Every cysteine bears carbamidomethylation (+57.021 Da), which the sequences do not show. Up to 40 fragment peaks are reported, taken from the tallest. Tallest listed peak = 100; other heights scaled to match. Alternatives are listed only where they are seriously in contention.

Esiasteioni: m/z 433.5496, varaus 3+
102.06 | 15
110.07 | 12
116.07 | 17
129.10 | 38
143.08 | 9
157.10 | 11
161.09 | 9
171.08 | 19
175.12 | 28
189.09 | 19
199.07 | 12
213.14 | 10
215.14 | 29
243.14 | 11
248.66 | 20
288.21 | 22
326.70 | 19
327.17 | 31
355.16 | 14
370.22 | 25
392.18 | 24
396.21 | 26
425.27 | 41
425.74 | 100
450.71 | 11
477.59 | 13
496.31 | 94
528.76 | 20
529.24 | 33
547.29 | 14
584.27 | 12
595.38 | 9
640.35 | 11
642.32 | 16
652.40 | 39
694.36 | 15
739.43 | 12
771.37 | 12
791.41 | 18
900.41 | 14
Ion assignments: immonium E 102.06; immonium H 110.07; y1 175.12; a2 215.14; b2 243.14; y3 392.18; y7^2 450.71; y9^2 528.76; y4 529.24; y10-H2O^2 584.27; y5 642.32; y6 771.37; y7 900.41
Best match: IEGVEELHGCR
Est. probability: 99%
Calculated mass: 1297.6085 Da
Error: +14.2 ppm
Matched intensity: 26%
Protein: UDP-N-acetylglucosamine 1-carboxyvinyltransferase (murA, A0AAW8RAK4)
Location: 217-227
Organism: Carnobacterium divergens
Measured neutral mass: 1297.627 Da

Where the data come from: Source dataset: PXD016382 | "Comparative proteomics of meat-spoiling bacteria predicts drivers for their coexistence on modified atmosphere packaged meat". Recorded for this sample: material: bacterial cells; medium: meat simulation medium; time: exponential growth phase. The proteins were cleaved with trypsin. The fragmentation method was HCD, and the measurements were made on Q Exactive HF-X.